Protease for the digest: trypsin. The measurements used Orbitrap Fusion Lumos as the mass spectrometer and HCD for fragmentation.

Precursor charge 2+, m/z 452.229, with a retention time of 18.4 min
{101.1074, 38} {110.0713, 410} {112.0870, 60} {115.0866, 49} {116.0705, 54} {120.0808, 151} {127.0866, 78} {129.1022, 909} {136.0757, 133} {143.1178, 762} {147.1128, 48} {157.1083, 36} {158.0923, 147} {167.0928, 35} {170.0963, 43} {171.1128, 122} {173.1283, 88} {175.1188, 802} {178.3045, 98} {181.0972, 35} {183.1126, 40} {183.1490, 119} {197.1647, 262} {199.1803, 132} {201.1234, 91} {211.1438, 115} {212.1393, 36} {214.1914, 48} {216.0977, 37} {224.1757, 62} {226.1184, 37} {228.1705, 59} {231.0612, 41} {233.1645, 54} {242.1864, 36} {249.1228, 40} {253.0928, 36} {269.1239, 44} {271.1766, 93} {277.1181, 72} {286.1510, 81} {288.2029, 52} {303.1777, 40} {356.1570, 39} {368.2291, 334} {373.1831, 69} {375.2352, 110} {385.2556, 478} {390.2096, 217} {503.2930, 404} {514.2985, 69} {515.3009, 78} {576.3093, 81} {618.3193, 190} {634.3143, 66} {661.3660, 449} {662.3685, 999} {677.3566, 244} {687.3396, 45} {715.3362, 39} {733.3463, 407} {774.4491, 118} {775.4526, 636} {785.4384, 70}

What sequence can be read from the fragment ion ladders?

Given a precursor m/z of 452.229 and a charge of 2+, the neutral mass equals 902.443 Da.

Series: y; read from: C-terminus; start: water plus a proton (19.018):
y1 175.1188: +156.1010 = R
y2 303.1777: +128.0589 = Q
y3 390.2096: +87.0319 = S
y4 503.2930: +113.0834 = L/I
y5 618.3193: +115.0263 = D
y6 733.3463: +115.0270 = D
Difference between MH+ and the last y ion: 170.10 = perhaps A + V, or G + L/I (order unknown)

That gives <170.10>DDLSQR; these steps do not settle the rest. I and L are not distinguished.

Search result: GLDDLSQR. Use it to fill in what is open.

170.10 = GL (calculated 170.106)
Total: 902.446 Da calculated, 902.443 Da from the precursor.

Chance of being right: 99%
Annotated peaks:
175.1188 y1
143.1178 a2
733.3463 y6
503.2930 y4
390.2096 y3
618.3193 y5
158.0923 y1-NH3
171.1128 b2
286.1510 y2-NH3
373.1831 y3-NH3
112.0870 immonium R-NH3
303.1777 y2
715.3362 y6-H2O
157.1083 y1-H2O